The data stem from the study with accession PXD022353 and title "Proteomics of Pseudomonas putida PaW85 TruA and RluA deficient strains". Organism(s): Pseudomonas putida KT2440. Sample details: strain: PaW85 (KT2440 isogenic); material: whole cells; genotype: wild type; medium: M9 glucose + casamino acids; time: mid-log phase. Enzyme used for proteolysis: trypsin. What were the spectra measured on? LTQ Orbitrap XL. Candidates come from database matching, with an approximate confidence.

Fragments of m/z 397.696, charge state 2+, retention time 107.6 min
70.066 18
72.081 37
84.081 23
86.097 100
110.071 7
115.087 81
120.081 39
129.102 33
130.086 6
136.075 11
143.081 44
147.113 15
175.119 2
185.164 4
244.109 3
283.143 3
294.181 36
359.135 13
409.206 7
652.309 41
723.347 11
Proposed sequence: AAGWDFK, high
Modifications: none
Molecular formula: C38H51N9O10
Calculated mass: 793.3759 Da
Bond coverage: 5 of 6
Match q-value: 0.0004
Protein: Bifunctional purine biosynthesis protein PurH (purH, Q88DK3)
Protein's organism: Pseudomonas putida
Order not shown by the fragments: G3-W4
Peak labels: 84.081 imm(K-17); 115.087 a2; 120.081 imm(F); 129.102 y1-18; 130.086 y1-17; 143.081 b2; 147.113 y1; 244.109 internal GW; 294.181 y2; 359.135 internal GWD; 409.206 y3; 652.309 y5; 723.347 y6